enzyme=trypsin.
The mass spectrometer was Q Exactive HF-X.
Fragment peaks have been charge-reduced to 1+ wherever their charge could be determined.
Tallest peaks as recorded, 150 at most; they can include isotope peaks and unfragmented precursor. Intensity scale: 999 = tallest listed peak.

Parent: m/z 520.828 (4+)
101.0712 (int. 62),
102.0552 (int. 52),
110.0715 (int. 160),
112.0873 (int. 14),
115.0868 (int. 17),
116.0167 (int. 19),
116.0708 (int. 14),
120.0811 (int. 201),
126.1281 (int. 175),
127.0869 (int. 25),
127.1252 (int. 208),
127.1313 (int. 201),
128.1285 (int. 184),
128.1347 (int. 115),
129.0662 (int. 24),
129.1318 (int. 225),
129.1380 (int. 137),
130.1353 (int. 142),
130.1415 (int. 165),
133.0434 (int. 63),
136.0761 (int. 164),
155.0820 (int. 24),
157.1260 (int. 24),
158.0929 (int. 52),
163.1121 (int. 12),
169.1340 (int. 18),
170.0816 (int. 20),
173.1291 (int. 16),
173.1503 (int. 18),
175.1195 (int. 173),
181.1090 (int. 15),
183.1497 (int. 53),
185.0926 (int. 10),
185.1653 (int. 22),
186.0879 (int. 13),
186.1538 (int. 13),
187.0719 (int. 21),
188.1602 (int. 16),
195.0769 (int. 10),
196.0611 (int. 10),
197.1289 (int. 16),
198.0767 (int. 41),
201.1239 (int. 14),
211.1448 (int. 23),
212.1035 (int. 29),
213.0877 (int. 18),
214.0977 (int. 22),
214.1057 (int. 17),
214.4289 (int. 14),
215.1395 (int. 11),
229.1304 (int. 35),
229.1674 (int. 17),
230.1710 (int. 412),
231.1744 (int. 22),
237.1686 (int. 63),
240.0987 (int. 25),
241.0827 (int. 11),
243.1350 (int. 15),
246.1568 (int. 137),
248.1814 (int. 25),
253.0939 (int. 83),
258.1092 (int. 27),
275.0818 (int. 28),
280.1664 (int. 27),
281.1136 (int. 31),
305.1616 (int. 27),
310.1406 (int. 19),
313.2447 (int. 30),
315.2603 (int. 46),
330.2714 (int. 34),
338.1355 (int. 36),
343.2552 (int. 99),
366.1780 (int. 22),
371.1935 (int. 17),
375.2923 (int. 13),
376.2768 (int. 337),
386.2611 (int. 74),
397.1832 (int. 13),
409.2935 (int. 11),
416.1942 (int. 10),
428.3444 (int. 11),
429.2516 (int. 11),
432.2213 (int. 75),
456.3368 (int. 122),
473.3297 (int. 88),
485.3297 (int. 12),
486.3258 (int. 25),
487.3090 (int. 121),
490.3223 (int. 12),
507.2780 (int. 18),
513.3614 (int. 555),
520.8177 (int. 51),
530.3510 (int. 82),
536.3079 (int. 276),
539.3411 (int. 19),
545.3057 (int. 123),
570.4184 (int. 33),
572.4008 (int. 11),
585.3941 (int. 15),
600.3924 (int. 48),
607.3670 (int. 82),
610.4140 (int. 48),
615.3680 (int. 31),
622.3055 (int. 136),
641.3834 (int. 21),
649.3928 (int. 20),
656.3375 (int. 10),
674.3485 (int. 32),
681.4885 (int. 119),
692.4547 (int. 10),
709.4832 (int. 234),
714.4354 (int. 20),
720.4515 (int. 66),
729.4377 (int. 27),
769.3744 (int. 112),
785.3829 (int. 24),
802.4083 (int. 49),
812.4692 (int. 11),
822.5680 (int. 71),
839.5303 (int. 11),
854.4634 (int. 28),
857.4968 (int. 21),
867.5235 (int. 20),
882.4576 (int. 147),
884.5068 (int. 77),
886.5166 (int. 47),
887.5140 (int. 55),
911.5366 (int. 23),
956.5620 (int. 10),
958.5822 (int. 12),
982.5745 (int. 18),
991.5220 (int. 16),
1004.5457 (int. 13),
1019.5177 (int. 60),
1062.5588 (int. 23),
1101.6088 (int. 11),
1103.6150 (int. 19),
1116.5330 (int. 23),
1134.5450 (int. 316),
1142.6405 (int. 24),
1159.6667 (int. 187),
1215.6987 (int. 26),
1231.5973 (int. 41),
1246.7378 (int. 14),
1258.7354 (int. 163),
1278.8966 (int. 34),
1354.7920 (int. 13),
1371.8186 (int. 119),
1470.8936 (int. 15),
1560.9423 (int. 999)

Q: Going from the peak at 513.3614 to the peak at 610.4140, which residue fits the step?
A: The two peaks differ by 97.0526; this matches proline (P), residue mass 97.0528.

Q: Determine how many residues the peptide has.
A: Number of residues: 15.

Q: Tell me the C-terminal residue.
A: The residue is arginine (R).

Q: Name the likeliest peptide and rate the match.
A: (+229.16)-LLGPVLVK(+229.16)QELGEAR 99%

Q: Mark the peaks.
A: 101.0712: immonium Q, 102.0552: immonium E, 112.0873: immonium R-NH3, 126.1281: reporter ion, 127.1252: reporter ion, 127.1313: reporter ion, 128.1285: reporter ion, 128.1347: reporter ion, 129.1318: reporter ion, 129.1380: reporter ion, 130.1353: reporter ion, 130.1415: reporter ion, 158.0929: y1-NH3, 175.1195: y1, 229.1304: y2-NH3, 230.1710: cleaved tag, 231.1744: cleaved tag M+1, 240.0987: int. GEA-H2O, 246.1568: y2, 258.1092: int. GEA, 315.2603: a1, 343.2552: b1, 371.1935: int. QEL, 428.3444: a2, 432.2213: y4, 456.3368: b2, 513.3614: b3, 545.3057: y5, 570.4184: int. LVK(+229.16), 585.3941: int. VK(+229.16)Q, 610.4140: b4, 615.3680: int. K(+229.16)QE, 656.3375: y6-H2O, 674.3485: y6, 681.4885: a5, 709.4832: b5, 714.4354: int. VK(+229.16)QE, 785.3829: y7-NH3, 802.4083: y7, 822.5680: b6, 1142.6405: y8-NH3, 1159.6667: y8, 1258.7354: y9, 1278.8966: b8, 1354.7920: y10-NH3, 1371.8186: y10, 1470.8936: y11

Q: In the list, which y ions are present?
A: y1, y2, y4, y5, y6, y7, y8, y9, y10 and y11.